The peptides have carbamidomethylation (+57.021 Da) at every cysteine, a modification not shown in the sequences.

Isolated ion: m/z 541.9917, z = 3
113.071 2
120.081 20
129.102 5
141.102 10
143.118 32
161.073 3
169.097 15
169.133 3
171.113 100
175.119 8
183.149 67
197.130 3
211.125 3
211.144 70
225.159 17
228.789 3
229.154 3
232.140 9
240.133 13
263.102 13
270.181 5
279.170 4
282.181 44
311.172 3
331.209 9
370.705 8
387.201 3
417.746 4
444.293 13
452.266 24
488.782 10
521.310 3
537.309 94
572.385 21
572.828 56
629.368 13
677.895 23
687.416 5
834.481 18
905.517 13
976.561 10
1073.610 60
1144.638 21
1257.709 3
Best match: VAVPLAPAAFDKLVGR
Certainty: 99%
Modifications: none | Molecular formula: C76H126N20O19 | Mass error: +1.5 ppm | Intensity explained: 94% | Cleavages seen: 14 of 15 | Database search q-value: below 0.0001 | Protein: Beta-lactamase family protein (CCNA_03603, A0A0H3CDJ1) | Protein positions: 382-397 | Species: Caulobacter vibrioides | Order not fixed by the main ion series: V1-A2
Peak assignments: [(171.113, "b2"), (537.309, "y10^2"), (211.144, "internal PL"), (183.149, "internal PL-28"), (1073.610, "y10"), (572.828, "y11^2"), (282.181, "internal PLA"), (143.118, "a2"), (452.266, "y13^3"), (677.895, "y13^2"), (1144.638, "y11"), (572.385, "y5"), (120.081, "Imm-F"), (834.481, "y7"), (169.097, "internal AP"), (444.293, "y4"), (263.102, "internal FD"), (240.133, "internal APA"), (629.368, "y12^2"), (905.517, "y8"), (488.782, "y9^2"), (976.561, "y9"), (141.102, "internal AP-28"), (331.209, "y3"), (232.140, "y2"), (175.119, "y1"), (687.416, "y6"), (270.181, "b3"), (417.746, "y7^2"), (521.310, "internal PLAPAA"), (311.172, "internal APAA"), (197.130, "internal VP"), (387.201, "internal PAAF"), (169.133, "internal VP-28")]

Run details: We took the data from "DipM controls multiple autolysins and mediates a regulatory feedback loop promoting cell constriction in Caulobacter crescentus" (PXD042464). The biological source of the sample is Caulobacter vibrioides. The sample: strain: NA1000 derivative; material: cells; extract: anti-FLAG co-immunoprecipitation after formaldehyde crosslinking. The proteins underwent trypsin digestion. MS/MS on Q Exactive Plus, fragmentation by HCD.